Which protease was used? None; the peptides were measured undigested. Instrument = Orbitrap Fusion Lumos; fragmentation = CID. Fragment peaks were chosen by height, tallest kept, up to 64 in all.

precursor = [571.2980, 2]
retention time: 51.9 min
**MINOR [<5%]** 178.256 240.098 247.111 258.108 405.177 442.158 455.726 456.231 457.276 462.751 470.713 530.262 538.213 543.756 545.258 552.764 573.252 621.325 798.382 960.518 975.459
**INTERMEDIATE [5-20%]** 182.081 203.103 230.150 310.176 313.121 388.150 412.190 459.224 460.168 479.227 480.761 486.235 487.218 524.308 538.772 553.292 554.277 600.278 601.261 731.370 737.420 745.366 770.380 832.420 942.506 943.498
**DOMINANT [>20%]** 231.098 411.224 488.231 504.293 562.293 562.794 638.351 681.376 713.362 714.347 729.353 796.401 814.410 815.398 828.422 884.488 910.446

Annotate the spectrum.
182.081 y1 +Y; 310.176 y2 +K; 411.224 y3 +T; 524.308 y4 +I; 638.351 y5 +N; 737.420 y6 +V; 884.488 y7 +F; 258.108 b2 +QE; 405.177 b3 +F; 731.370 b6 +VNI; 832.420 b7 +T; 960.518 b8 +K; 480.761 b8^2+; 621.325 y5-NH3; 240.098 b2-H2O; 388.150 b3-NH3; 486.235 b4-H2O; 487.218 b4-NH3; 600.278 b5-H2O; 601.261 b5-NH3; 713.362 b6-H2O; 714.347 b6-NH3; 814.410 b7-H2O; 815.398 b7-NH3; 942.506 b8-H2O; 562.293 prec-H2O^2+; 230.150 internal TK; 457.276 internal NITK

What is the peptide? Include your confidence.
QEFVNITKY - very high
Likely co-fragmented peptide: TENDIRVM[+15.9949]F, charge 2, m/z 570.77; its peaks: 231.098 b2; 313.121 y2; 412.190 y3; 460.168 b4; 573.252 b5; 681.376 y5; 729.353 b6; 796.401 y6; 828.422 b7; 910.446 y7; 975.459 b8